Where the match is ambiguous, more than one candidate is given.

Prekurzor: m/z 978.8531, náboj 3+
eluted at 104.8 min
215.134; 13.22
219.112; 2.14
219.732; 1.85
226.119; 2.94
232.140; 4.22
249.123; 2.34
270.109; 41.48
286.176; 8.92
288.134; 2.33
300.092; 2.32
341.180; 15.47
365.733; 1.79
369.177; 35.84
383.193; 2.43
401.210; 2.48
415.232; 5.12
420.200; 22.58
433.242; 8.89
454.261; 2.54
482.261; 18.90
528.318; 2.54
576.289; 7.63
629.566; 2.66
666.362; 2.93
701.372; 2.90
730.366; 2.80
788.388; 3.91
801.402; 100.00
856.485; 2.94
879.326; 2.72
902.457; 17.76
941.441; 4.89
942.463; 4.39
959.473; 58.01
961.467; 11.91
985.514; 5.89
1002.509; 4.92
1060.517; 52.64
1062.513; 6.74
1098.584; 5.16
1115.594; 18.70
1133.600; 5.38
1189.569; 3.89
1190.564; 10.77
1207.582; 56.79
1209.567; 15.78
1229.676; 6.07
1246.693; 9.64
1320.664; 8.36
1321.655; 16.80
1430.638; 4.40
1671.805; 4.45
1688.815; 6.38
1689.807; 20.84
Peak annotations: 215.134 is b2 | 219.112 is int. AF | 226.119 is int. PQ | 232.140 is y2 | 249.123 is int. FT | 270.109 is int. PGD | 286.176 is b3 | 288.134 is int. VGM | 369.177 is int. PGDV | 383.193 is int. LPGD | 401.210 is y8++ | 415.232 is b4-H2O | 420.200 is y4 | 433.242 is b4 | 482.261 is int. PGDVI | 528.318 is b5-H2O | 576.289 is y6 | 701.372 is y14-H2O++ | 801.402 is y8 | 902.457 is y9 | 941.441 is y10-H2O | 942.463 is y10-NH3 | 959.473 is y10 | 1002.509 is b10-H2O | 1060.517 is y11 | 1115.594 is b11-H2O | 1133.600 is b11 | 1189.569 is y12-H2O | 1190.564 is y12-NH3 | 1207.582 is y12 | 1229.676 is b12-NH3 | 1246.693 is b12 | 1320.664 is y13 | 1671.805 is y17-NH3 | 1688.815 is y17
Suggested sequence: TIAFLSQGTTLLPGDVIFTGTPQGVGMGR (90%)
Error: +1.8 ppm
Explained intensity: 81%
Bonds covered: 14 of 28
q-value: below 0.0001
Neutral mass: 2933.537 Da
Residues whose order the peaks leave open: T1-I2, L5-L11, P13-V16, P22-Q23, G24-V25, G26-M27, G28-R29

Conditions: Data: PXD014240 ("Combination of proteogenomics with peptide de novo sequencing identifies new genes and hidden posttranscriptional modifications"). Organism: Sordaria macrospora. Proteolysis: trypsin.